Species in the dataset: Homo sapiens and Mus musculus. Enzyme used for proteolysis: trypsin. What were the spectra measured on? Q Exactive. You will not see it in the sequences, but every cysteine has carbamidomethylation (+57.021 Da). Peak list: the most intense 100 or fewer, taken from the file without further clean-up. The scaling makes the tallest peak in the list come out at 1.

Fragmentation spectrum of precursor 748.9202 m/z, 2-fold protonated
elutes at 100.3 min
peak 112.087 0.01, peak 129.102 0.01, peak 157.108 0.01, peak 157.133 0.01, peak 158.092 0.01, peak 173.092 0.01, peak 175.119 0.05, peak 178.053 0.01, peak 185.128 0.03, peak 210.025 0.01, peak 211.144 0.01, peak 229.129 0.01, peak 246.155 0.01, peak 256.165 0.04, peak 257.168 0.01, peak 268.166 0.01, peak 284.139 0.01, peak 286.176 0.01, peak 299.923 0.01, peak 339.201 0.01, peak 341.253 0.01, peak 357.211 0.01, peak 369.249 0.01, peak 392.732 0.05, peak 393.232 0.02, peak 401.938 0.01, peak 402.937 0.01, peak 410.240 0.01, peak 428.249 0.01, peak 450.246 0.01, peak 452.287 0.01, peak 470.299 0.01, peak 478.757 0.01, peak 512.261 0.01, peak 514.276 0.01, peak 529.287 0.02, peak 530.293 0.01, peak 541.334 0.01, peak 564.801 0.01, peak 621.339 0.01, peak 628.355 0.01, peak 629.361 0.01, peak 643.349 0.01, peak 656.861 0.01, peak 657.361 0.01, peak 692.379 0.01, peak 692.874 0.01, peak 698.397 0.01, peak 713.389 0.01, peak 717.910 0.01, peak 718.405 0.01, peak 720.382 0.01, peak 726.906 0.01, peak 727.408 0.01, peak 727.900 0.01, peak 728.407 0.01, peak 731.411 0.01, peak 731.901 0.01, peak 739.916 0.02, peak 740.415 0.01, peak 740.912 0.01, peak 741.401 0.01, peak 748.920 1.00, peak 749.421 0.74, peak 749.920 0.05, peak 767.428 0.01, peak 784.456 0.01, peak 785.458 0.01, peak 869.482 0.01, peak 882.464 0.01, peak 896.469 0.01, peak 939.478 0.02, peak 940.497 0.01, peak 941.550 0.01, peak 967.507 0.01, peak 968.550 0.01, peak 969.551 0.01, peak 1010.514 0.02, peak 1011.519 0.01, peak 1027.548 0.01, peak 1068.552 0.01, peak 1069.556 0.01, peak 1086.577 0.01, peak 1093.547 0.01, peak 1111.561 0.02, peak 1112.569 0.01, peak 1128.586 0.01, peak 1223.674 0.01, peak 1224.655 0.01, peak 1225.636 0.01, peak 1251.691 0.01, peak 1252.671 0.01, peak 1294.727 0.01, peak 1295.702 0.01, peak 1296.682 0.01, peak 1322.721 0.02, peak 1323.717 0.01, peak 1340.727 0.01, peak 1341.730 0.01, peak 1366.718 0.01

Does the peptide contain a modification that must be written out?
Modifications to report: none.

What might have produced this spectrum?
LAALTAGDRVPWAR (prob. 0.99)

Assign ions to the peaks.
R-NH3 immonium 112.087
y1-H2O 157.108
a2 157.133
y1-NH3 158.092
internal-TA 173.092
y1 175.119
b2 185.128
y2-NH3 229.129
y2 246.155
b3 256.165
b3+i 257.168
internal-ALT-H2O 268.166
internal-PW 284.139
internal-ALT 286.176
a4 341.253
internal-AALT 357.211
b4 369.249
y7^2 450.246
b5-H2O 452.287
b5 470.299
y8^2 478.757
y4-NH3 512.261
y9^2 514.276
y4 529.287
y4+i 530.293
b6 541.334
y10^2 564.801
y11^2 621.339
y5 628.355
y5+i 629.361
y12^2 656.861
y12^2+i 657.361
y13^2 692.379
b8 713.389
p-H2O^2 739.916
p-H2O^2+i 740.415
p-H2O^2+2i 740.912
p^2 748.920
p^2+i 749.421
p^2+2i 749.920
y6-NH3 767.428
y6 784.456
y6+i 785.458
b9 869.482
y7-NH3 882.464
y8-NH3 939.478
b10 968.550
b10+i 969.551
y9-NH3 1010.514
y9-NH3+i 1011.519
y9 1027.548
y10-NH3 1111.561
y10-NH3+i 1112.569
y10 1128.586
y11-H2O 1223.674
y11-NH3 1224.655
b12 1251.691
a13 1294.727
b13 1322.721
b13+i 1323.717
y13-NH3 1366.718

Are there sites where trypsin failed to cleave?
The number of missed sites is 1: after R9.

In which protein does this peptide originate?
Carnitine O-palmitoyltransferase 1, liver isoform (CPT1A, P50416, Homo sapiens), residues 380 to 393.